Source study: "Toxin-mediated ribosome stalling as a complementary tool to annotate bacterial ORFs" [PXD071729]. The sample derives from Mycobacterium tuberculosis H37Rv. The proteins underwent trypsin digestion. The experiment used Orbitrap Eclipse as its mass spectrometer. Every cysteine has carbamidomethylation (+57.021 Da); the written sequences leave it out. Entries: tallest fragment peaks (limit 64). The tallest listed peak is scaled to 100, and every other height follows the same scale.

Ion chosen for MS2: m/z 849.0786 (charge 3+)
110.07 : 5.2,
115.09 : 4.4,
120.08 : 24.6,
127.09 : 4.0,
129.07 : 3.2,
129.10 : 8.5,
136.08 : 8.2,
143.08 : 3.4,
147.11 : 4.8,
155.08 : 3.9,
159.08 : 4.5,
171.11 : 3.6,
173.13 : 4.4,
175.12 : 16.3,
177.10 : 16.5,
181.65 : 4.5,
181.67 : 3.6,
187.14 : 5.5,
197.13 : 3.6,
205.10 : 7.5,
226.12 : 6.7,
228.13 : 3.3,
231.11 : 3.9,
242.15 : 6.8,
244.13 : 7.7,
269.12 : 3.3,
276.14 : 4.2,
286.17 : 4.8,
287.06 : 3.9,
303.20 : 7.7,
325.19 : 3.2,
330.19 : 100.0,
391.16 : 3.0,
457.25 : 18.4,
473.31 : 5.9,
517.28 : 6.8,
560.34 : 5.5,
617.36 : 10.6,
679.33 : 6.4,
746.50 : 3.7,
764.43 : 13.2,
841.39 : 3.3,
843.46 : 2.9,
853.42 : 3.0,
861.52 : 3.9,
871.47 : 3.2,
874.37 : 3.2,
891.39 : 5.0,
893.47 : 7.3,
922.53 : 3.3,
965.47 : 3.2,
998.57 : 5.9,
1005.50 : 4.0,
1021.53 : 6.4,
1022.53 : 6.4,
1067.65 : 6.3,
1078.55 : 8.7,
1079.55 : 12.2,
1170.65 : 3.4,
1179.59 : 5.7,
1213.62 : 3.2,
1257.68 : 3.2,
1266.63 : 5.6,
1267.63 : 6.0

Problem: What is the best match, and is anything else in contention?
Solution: GFADAGSDGIIQFSTGGAEFGSGLGVK
Certainty: very strong, 99%

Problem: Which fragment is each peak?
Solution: y1 = 147.11; y3 = 303.20; y5 = 473.31; y6 = 560.34; y7 = 617.36; y8 = 764.43; y9 = 893.47; y11 = 1021.53; y12 = 1078.55; y13 = 1179.59; y14 = 1266.63; b2 = 205.10; b3 = 276.14; b4 = 391.16; b10 = 891.39; y1-H2O = 129.10; y21-NH3²⁺ = 1005.50; a2 = 177.10; int(GLG) = 228.13; imm(F) = 120.08; y11+i = 1022.53; y14+i = 1267.63

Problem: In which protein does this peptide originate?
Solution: Fructose-bisphosphate aldolase (fba, P9WQA3), residues 40 to 66.

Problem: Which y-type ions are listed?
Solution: y1, y3, y5, y6, y7, y8, y9, y11, y12, y13 and y14.

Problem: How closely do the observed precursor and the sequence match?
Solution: A theoretical m/z of 849.0784 puts the error at +0.3 ppm.